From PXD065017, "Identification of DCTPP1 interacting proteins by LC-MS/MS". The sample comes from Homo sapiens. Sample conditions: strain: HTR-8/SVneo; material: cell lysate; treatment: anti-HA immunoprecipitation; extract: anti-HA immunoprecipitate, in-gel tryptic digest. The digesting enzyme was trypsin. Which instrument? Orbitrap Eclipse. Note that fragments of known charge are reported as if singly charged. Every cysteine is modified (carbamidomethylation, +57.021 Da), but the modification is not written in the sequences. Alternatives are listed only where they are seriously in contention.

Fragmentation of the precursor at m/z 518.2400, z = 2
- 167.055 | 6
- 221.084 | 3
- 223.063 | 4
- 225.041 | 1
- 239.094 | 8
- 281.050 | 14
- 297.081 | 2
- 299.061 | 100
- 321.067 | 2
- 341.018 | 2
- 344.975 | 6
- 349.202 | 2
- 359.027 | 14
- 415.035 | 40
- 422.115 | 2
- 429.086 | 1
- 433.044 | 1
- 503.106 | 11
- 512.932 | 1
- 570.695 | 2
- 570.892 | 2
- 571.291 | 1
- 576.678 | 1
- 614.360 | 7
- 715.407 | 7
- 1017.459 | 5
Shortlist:
1) CCTPQLTR	highly likely
Calculated mass: 1034.4637 Da
From protein: CCN family member 1 (CCN1, O00622)
Position in protein: 322-329
Identified fragments: 321.067 (b2), 349.202 (y6-H2O(2+)), 422.115 (b3), 614.360 (y5), 715.407 (y6)